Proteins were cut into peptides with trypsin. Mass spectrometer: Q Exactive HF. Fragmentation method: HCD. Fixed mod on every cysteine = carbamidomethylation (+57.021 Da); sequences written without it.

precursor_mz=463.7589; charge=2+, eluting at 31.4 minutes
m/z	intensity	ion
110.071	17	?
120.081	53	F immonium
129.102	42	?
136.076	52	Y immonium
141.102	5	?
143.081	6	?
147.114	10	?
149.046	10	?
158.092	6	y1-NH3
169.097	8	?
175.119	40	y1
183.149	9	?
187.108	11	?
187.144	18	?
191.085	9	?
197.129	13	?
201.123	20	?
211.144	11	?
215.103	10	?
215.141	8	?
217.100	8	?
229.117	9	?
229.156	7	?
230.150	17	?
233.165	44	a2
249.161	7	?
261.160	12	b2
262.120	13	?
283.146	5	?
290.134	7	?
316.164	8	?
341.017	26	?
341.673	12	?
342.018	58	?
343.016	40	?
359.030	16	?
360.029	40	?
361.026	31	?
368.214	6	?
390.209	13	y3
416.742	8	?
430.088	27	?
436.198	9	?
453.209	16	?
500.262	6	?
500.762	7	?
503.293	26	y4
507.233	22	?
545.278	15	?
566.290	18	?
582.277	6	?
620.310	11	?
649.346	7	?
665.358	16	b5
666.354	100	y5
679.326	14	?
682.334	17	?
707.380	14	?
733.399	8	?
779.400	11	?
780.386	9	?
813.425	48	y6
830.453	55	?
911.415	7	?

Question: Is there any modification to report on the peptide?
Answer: No modification to report.

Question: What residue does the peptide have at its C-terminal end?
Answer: That is arginine (R).

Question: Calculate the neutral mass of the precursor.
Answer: Multiplying (m/z − 1.00728) by 2 gives a neutral mass of 925.503 Da.

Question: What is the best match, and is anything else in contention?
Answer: IFYLQSR (high, 99%)

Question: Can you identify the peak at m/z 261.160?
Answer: m/z 261.160 is identified as b2, representing the first 2 residues (IF), charge 1+.

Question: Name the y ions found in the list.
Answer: y1, y3, y4, y5 and y6.